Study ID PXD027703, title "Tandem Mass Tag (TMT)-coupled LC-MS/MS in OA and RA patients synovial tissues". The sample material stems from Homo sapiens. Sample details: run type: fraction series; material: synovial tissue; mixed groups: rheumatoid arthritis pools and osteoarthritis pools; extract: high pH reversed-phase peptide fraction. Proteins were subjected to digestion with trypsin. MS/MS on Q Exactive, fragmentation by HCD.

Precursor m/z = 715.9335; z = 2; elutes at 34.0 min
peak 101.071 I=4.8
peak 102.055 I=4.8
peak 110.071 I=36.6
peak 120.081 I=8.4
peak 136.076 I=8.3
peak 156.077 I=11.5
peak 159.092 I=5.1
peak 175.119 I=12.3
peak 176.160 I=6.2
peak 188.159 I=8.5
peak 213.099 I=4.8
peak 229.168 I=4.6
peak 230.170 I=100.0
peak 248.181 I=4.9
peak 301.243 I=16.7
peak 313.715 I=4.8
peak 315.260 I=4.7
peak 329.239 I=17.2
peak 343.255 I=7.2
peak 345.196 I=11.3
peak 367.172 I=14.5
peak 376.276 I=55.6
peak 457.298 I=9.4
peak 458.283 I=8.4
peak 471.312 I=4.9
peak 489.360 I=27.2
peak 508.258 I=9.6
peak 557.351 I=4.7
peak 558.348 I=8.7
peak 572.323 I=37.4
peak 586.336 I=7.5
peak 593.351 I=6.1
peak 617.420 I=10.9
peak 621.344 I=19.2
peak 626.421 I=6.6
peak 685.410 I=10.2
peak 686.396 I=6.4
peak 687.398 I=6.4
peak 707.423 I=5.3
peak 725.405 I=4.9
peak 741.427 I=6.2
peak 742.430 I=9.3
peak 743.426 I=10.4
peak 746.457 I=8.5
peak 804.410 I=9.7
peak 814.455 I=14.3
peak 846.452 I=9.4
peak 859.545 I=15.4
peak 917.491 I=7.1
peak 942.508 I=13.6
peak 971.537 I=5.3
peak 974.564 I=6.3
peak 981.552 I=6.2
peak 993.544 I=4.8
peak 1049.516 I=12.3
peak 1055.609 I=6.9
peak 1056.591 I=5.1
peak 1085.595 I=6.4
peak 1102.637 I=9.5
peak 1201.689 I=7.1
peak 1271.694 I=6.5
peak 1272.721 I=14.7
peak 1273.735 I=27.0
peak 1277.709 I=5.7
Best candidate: (+229.16)-VQDIEQLK(+229.16)
Chance of being right: 99%
Modified residues: a TMT 6/10/11-plex tag on the N-terminus and a TMT 6/10/11-plex tag on K8 | Monoisotopic mass: 1429.8546 Da | Intensity explained: 48% | Cleavages seen: 7 of 7 | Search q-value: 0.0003 | Protein's organism: Homo sapiens
Explained peaks:
peak 101.071 I=4.8 (immonium Q)
peak 102.055 I=4.8 (immonium E)
peak 110.071 I=36.6 (unknown)
peak 120.081 I=8.4 (unknown)
peak 136.076 I=8.3 (unknown)
peak 156.077 I=11.5 (unknown)
peak 159.092 I=5.1 (unknown)
peak 175.119 I=12.3 (unknown)
peak 176.160 I=6.2 (unknown)
peak 188.159 I=8.5 (unknown)
peak 213.099 I=4.8 (unknown)
peak 229.168 I=4.6 (unknown)
peak 230.170 I=100.0 (whole tag)
peak 248.181 I=4.9 (unknown)
peak 301.243 I=16.7 (a(1))
peak 313.715 I=4.8 (unknown)
peak 315.260 I=4.7 (unknown)
peak 329.239 I=17.2 (b(1))
peak 343.255 I=7.2 (unknown)
peak 345.196 I=11.3 (unknown)
peak 367.172 I=14.5 (unknown)
peak 376.276 I=55.6 (y(1))
peak 457.298 I=9.4 (b(2))
peak 458.283 I=8.4 (unknown)
peak 471.312 I=4.9 (unknown)
peak 489.360 I=27.2 (y(2))
peak 508.258 I=9.6 (unknown)
peak 557.351 I=4.7 (unknown)
peak 558.348 I=8.7 (unknown)
peak 572.323 I=37.4 (b(3))
peak 586.336 I=7.5 (unknown)
peak 593.351 I=6.1 (unknown)
peak 617.420 I=10.9 (y(3))
peak 621.344 I=19.2 (unknown)
peak 626.421 I=6.6 (unknown)
peak 685.410 I=10.2 (b(4))
peak 686.396 I=6.4 (unknown)
peak 687.398 I=6.4 (unknown)
peak 707.423 I=5.3 (prec-NH3 2+)
peak 725.405 I=4.9 (unknown)
peak 741.427 I=6.2 (unknown)
peak 742.430 I=9.3 (unknown)
peak 743.426 I=10.4 (unknown)
peak 746.457 I=8.5 (y(4))
peak 804.410 I=9.7 (unknown)
peak 814.455 I=14.3 (b(5))
peak 846.452 I=9.4 (unknown)
peak 859.545 I=15.4 (y(5))
peak 917.491 I=7.1 (unknown)
peak 942.508 I=13.6 (b(6))
peak 971.537 I=5.3 (unknown)
peak 974.564 I=6.3 (y(6))
peak 981.552 I=6.2 (unknown)
peak 993.544 I=4.8 (unknown)
peak 1049.516 I=12.3 (unknown)
peak 1055.609 I=6.9 (unknown)
peak 1056.591 I=5.1 (unknown)
peak 1085.595 I=6.4 (y(7)-NH3)
peak 1102.637 I=9.5 (y(7))
peak 1201.689 I=7.1 (unknown)
peak 1271.694 I=6.5 (unknown)
peak 1272.721 I=14.7 (unknown)
peak 1273.735 I=27.0 (unknown)
peak 1277.709 I=5.7 (unknown)